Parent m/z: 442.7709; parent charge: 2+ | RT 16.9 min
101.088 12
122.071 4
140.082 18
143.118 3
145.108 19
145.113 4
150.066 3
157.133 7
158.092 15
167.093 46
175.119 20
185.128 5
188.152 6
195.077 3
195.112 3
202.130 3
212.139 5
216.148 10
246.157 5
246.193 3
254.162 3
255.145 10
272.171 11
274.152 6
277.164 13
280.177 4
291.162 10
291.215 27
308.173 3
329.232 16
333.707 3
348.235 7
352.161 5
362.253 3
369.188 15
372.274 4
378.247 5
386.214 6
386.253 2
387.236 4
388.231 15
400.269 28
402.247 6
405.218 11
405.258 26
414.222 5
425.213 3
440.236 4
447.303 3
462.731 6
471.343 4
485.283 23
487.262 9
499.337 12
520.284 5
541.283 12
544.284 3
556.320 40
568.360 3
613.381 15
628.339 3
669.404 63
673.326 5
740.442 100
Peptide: (itraq4)-ALAVNPR (0.99)
Mods: an iTRAQ 4-plex tag on the N-terminus
Precursor mass error: -10.0 ppm
Intensity explained: 42%
Bond coverage: 6 of 6
Protein: Talin-1 (TLN1, Q9Y490)
Protein's organism: Homo sapiens
Order not shown by the fragments: none
Peak annotations: 145.108 (tag ion) | 158.092 (y1-NH3+) | 175.119 (y1+) | 188.152 (a1+) | 216.148 (b1+) | 254.162 (y2-H2O+) | 255.145 (y2-NH3+) | 272.171 (y2+) | 329.232 (b2+) | 369.188 (y3-NH3+) | 372.274 (a3+) | 386.214 (y3+) | 400.269 (b3+) | 471.343 (a4+) | 485.283 (y4+) | 499.337 (b4+) | 556.320 (y5+) | 613.381 (b5+) | 669.404 (y6+)

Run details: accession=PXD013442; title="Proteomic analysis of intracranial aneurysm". Source organism: Homo sapiens. Proteolytic enzyme: trypsin. The instrument in this experiment was LTQ Orbitrap; ions were fragmented by HCD.